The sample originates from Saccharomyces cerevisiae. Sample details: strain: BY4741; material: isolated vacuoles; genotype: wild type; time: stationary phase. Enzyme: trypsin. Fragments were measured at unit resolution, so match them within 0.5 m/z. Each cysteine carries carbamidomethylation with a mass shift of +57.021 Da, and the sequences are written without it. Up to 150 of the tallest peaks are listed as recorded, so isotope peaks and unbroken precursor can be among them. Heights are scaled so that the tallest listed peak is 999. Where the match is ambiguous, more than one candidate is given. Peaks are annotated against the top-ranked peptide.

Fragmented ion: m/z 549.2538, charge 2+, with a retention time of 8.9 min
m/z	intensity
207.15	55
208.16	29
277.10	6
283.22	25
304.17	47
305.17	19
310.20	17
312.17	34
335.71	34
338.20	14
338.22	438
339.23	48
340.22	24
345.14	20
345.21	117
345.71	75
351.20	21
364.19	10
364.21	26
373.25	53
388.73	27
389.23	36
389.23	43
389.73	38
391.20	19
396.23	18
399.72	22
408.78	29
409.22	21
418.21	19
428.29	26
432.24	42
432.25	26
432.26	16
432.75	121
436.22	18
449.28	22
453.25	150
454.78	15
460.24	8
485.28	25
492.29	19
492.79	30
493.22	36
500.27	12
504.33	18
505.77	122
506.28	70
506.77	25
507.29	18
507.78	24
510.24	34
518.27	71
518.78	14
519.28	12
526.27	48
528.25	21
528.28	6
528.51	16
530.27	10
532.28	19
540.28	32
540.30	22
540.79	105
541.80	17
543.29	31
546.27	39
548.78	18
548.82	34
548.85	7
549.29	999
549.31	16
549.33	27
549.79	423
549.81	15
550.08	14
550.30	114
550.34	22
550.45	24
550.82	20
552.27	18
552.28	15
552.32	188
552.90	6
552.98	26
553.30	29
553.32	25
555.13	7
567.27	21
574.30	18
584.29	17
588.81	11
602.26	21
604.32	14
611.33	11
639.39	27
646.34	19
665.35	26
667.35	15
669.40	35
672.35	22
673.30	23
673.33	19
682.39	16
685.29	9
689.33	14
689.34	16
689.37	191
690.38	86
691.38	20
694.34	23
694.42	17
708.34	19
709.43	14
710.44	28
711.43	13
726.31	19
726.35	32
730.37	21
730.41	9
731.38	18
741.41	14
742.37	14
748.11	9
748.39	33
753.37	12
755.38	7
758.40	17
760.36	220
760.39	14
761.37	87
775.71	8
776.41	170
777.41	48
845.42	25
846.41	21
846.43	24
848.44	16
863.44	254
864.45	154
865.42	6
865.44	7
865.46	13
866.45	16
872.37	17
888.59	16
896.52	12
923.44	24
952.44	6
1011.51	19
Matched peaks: 338.22 is y2, 453.25 is y3, 552.32 is y4, 689.37 is y5, 345.21 is y5^2+, 776.41 is y6, 863.44 is y7, 432.24 is y7^2+, 505.77 is y8^2+, 409.22 is b4, 546.27 is b5, 760.36 is b7, 923.44 is b8, 436.22 is y3-17, 672.35 is y5-17, 758.40 is y6-18, 845.42 is y7-18, 304.17 is b3-18, 391.20 is b4-18, 528.25 is b5-18, 742.37 is b7-18, 207.15 is a2, 518.27 is a5, 690.38 is y5 isotope, 777.41 is y6 isotope, 864.45 is y7 isotope
Candidates, best first:
- SFSSHVDYR, probability 99%
PTMs: none
Chemical formula: C48H68N14O16
Monoisotopic mass: 1096.4938 Da
Mass error: -0.7 ppm
From protein: Repressible alkaline phosphatase (PHO8, P11491)
Residues: 179-187
Organism: Saccharomyces cerevisiae
Precursor neutral mass: 1096.493 Da
Specificity: one end was not made by the enzyme